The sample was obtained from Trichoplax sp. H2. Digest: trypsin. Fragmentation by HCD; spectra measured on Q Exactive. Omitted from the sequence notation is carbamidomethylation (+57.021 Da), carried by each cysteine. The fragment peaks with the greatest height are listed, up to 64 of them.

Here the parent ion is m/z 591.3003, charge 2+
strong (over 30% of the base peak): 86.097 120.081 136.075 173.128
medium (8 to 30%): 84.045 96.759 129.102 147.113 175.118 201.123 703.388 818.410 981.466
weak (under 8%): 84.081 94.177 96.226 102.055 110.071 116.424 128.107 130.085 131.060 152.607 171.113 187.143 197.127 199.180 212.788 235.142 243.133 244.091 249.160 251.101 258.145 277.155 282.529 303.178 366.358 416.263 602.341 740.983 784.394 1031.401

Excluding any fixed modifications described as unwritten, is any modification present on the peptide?
No, none to report.

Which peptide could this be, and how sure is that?
SLYDTWLQR (prob. 0.99)

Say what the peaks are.
86.097: immonium L/I; 173.128: a2; 136.075: immonium Y; 201.123: b2; 703.388: y5; 981.466: y7; 818.410: y6; 84.045: immonium Q-NH3; 175.118: y1; 602.341: y4; 303.178: y2; 249.160: internal LY-CO; 416.263: y3; 277.155: internal LY

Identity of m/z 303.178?
The signal at m/z 303.178 is annotated y2: the last 2 residues (QR), charge 1+.

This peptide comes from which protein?
glutamate carboxypeptidase II (TRIADDRAFT_64334, B3SAI0, Trichoplax adhaerens), residues 420 to 428.

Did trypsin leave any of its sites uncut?
Count: 0.

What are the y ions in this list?
y1, y2, y3, y4, y5, y6 and y7.